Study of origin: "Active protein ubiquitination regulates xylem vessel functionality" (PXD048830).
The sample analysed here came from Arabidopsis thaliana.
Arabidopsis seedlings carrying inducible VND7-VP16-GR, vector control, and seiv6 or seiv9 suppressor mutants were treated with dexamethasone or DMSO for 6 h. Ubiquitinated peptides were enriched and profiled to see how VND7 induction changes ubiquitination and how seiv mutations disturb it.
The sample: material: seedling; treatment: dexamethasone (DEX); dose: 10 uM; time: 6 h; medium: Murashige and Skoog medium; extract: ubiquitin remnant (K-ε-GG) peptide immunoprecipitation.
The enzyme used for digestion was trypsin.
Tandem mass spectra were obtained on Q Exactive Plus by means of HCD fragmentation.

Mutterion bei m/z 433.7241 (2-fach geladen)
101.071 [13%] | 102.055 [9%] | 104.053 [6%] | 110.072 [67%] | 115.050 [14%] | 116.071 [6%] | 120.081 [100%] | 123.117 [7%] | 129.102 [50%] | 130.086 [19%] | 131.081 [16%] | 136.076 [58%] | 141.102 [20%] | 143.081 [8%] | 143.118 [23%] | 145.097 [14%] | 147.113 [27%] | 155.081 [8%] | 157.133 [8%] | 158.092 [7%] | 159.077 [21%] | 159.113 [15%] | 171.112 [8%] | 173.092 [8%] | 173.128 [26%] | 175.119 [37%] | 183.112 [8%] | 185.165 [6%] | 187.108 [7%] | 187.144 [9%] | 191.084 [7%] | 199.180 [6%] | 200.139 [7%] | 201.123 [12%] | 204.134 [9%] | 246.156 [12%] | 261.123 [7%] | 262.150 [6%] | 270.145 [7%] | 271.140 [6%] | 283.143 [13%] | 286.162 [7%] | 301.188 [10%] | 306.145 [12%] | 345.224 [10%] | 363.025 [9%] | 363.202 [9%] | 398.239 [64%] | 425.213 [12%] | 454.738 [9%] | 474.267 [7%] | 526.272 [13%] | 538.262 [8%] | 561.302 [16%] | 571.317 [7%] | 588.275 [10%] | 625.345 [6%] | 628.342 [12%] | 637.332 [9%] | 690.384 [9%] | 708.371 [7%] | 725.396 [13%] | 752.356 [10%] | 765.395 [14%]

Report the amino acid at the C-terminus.
Residue: lysine (K).

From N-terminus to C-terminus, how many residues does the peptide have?
Length: 8 residues.

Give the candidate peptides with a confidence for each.
TGFYPPGK (0.99)

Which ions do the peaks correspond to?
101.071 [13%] none | 102.055 [9%] none | 104.053 [6%] none | 110.072 [67%] none | 115.050 [14%] none | 116.071 [6%] none | 120.081 [100%] imm(F) | 123.117 [7%] none | 129.102 [50%] y1-H2O | 130.086 [19%] y1-NH3 | 131.081 [16%] a2 | 136.076 [58%] imm(Y) | 141.102 [20%] none | 143.081 [8%] none | 143.118 [23%] none | 145.097 [14%] none | 147.113 [27%] y1 | 155.081 [8%] none | 157.133 [8%] none | 158.092 [7%] none | 159.077 [21%] b2 | 159.113 [15%] none | 171.112 [8%] none | 173.092 [8%] none | 173.128 [26%] none | 175.119 [37%] none | 183.112 [8%] none | 185.165 [6%] none | 187.108 [7%] y2-NH3 | 187.144 [9%] none | 191.084 [7%] none | 199.180 [6%] none | 200.139 [7%] none | 201.123 [12%] none | 204.134 [9%] y2 | 246.156 [12%] none | 261.123 [7%] none | 262.150 [6%] none | 270.145 [7%] none | 271.140 [6%] none | 283.143 [13%] none | 286.162 [7%] none | 301.188 [10%] y3 | 306.145 [12%] b3 | 345.224 [10%] none | 363.025 [9%] none | 363.202 [9%] none | 398.239 [64%] y4 | 425.213 [12%] prec-NH3++ | 454.738 [9%] none | 474.267 [7%] none | 526.272 [13%] none | 538.262 [8%] none | 561.302 [16%] y5 | 571.317 [7%] none | 588.275 [10%] none | 625.345 [6%] none | 628.342 [12%] none | 637.332 [9%] none | 690.384 [9%] none | 708.371 [7%] y6 | 725.396 [13%] none | 752.356 [10%] none | 765.395 [14%] y7
Another precursor seems to contribute: KYHASAIHVPGPEVAR/4 at m/z 433.74, with 175.119 is y1, 246.156 is y2, 345.224 is y3, 474.267 is y4, 571.317 is y5, 628.342 is y6, 725.396 is y7